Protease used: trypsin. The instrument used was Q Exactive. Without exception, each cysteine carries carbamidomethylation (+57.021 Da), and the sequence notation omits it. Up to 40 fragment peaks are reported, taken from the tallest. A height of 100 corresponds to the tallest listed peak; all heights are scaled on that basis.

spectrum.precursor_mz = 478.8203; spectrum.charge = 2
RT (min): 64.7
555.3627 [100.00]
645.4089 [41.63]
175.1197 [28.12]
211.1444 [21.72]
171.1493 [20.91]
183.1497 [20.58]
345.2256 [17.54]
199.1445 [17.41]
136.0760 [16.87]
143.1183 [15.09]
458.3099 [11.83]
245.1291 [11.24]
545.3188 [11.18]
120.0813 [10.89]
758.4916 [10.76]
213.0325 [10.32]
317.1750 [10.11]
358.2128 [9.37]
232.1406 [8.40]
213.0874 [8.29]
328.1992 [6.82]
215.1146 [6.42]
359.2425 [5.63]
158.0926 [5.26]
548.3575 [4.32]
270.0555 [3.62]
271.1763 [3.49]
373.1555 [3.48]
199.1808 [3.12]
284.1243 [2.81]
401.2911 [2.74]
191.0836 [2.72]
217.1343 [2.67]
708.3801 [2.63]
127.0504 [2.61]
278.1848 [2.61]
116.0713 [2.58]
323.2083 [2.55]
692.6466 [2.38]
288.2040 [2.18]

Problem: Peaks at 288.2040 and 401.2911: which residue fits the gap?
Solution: Gap 113.0871: leucine or isoleucine (L/I), residue mass 113.0841.

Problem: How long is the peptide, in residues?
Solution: The peptide is 8 residues long.

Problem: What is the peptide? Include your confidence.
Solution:
#1 VVIPFILR [confident, 99%]

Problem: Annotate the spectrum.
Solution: {"120.0813": "F immonium", "158.0926": "y1-NH3", "171.1493": "a2", "175.1197": "y1", "199.1445": "b2", "271.1763": "y2-NH3", "288.2040": "y2", "323.2083": "y5^2", "358.2128": "int(IPF)", "401.2911": "y3", "548.3575": "y4", "645.4089": "y5", "758.4916": "y6"}

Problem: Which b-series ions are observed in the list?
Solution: b2.

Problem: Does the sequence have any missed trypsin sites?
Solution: None.